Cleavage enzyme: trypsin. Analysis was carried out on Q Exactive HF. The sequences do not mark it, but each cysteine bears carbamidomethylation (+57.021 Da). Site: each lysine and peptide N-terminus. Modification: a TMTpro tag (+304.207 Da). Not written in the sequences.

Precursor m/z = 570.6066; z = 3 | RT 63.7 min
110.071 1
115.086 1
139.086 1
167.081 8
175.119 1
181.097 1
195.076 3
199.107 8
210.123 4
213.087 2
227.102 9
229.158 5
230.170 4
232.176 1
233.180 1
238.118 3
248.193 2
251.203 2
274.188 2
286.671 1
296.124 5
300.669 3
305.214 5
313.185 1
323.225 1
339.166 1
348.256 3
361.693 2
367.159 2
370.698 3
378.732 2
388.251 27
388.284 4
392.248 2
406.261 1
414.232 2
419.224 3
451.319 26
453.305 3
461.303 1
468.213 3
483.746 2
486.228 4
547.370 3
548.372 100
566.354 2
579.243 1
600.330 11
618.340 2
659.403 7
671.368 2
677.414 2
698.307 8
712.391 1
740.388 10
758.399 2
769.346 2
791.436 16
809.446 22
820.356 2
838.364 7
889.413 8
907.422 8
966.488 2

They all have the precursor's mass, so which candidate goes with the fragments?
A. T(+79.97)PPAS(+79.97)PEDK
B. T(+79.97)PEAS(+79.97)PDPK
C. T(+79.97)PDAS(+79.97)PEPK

C

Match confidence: firm
Explained peaks: internal PE-CO (199.107), internal PD (213.087), internal PE (227.102), whole tag (305.214), y4-H2O++ (378.732), y1 (451.319), b1 (486.228), y2 (548.372), b3-H3PO4 (600.330), y3-H2O (659.403), b4-H3PO4 (671.368), y3 (677.414), b3 (698.307), b4 (769.346), b5-H3PO4 (838.364)